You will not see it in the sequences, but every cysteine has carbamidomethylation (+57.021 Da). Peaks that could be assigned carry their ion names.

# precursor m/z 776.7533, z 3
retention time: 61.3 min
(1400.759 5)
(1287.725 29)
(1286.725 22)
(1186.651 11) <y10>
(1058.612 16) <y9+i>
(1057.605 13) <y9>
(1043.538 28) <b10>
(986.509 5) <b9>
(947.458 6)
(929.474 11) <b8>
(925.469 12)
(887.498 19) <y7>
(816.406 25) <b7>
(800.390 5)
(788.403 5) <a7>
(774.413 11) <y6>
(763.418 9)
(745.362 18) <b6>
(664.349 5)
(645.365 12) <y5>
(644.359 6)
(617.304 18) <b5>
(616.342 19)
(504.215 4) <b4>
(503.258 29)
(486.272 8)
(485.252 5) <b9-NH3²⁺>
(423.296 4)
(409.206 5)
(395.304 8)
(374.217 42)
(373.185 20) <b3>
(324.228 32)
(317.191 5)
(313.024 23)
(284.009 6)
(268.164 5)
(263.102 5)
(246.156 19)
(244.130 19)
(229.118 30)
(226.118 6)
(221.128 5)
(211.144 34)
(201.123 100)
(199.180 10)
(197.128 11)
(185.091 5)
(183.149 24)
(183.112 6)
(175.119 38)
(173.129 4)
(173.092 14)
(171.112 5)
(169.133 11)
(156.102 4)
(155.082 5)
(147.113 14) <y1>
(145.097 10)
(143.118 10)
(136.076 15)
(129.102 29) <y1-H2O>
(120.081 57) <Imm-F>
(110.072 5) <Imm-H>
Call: RTDMIQALGGVEGILEHTLFK
Confidence: 0.99
Modified residues: none; Monoisotopic mass: 2327.2308 Da; Precursor error: +3.1 ppm; Cleavages seen: 14 of 20; Source protein: Pre-mRNA-processing-splicing factor 8 (PRPF8, Q6P2Q9); Location: 1471-1491; Organism: Homo sapiens

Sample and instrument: organism=Homo sapiens. For these spectra the fragmentation method was HCD.